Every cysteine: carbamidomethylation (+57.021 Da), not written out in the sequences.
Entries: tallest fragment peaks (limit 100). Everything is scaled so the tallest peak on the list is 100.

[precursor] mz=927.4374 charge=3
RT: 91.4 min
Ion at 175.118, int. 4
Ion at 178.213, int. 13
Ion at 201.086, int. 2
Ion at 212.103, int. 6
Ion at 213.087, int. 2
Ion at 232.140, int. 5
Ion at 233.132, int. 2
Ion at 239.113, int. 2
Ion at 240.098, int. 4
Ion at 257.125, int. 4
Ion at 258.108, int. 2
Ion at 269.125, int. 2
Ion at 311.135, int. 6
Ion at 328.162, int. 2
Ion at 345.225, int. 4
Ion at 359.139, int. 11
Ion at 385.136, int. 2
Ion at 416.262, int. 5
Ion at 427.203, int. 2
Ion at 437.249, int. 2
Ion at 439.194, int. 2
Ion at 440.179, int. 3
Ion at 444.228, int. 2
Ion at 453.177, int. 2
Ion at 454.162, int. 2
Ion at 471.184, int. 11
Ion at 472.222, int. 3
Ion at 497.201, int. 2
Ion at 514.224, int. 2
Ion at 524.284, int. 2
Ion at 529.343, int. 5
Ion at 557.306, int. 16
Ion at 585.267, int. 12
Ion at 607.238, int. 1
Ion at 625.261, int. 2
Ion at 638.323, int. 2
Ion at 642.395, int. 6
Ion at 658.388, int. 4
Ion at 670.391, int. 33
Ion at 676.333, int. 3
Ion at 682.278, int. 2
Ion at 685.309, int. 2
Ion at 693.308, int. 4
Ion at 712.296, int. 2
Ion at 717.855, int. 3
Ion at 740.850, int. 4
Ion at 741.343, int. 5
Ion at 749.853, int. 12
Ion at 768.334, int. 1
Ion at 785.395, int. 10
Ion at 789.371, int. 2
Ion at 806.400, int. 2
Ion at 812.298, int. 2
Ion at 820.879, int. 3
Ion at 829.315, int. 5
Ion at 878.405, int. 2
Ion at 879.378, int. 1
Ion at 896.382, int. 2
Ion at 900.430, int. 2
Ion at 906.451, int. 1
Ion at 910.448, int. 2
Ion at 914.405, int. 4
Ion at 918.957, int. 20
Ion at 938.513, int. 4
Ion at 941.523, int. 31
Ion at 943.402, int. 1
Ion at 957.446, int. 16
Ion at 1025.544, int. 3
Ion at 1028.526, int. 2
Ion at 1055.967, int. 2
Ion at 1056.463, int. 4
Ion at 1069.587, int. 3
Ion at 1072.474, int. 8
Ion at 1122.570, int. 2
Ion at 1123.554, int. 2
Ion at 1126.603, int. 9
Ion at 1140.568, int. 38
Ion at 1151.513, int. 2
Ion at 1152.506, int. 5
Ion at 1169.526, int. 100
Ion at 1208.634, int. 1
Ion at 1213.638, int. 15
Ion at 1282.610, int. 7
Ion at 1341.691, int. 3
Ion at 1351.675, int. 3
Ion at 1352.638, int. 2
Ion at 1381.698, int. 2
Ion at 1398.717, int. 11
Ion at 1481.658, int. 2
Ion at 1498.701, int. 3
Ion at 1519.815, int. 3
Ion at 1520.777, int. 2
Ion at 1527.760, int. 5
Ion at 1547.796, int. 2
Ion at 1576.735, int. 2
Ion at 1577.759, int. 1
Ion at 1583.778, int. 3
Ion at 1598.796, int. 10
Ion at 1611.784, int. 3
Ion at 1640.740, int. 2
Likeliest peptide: GRTLEIPGNSDPNM[Oxidation]IPDGDFNSYVR, confident
Formula: C118H182N34O42S | Precursor error: +1.2 ppm | Intensity explained: 60% | Bond coverage: 16 of 24 | Neutral mass: 2779.290 Da | Order not fixed by the main ion series: G1-E5, P7-N9, P12-N13, Y23-V24
Fragment assignments: {"y1": 175.12, "internal-PN": 212.10, "internal-DP": 213.09, "internal-PGN": 269.13, "internal-PNM[Oxidation]": 359.14, "internal-PDGD": 385.14, "y3": 437.25, "internal-PGNSD": 471.18, "internal-PNM[Oxidation]I": 472.22, "y4": 524.28, "b5": 557.31, "y10++": 585.27, "y5": 638.32, "a6": 642.40, "b6": 670.39, "b13++": 676.33, "b14-H2O++": 740.85, "b14-NH3++": 741.34, "b14++": 749.85, "y6": 785.40, "b15++": 806.40, "y14++": 820.88, "y7": 900.43, "b9": 938.51, "y8": 957.45, "b10": 1025.54, "y19++": 1055.97, "y19++ isotope": 1056.46, "y9": 1072.47, "b11": 1140.57, "y10-H2O": 1151.51, "y10-NH3": 1152.51, "y10": 1169.53, "y11": 1282.61, "b13": 1351.68, "b14-NH3": 1481.66, "b14": 1498.70, "b15-CH4SO": 1547.80, "y14-CH4SO": 1576.74, "b15": 1611.78, "y14": 1640.74}
Probably co-isolated: QQAEGQSGQPWELALGR/2 at m/z 927.96, with y2 232.14, b2 257.13, b3 328.16, y3 345.23, y4 416.26, b5 514.22, y5 529.34, y6 658.39, b9 914.41, y8 941.52, y9 1069.59, y10 1126.60, y11 1213.64, y12 1341.69, y13 1398.72, y14 1527.76, y15 1598.80

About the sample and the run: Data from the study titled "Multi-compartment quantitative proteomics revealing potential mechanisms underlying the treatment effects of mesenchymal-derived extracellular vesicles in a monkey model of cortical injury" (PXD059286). The specimen is from Macaca mulatta. enzyme=trypsin. Tandem mass spectra were obtained on Orbitrap Fusion Lumos by means of HCD fragmentation.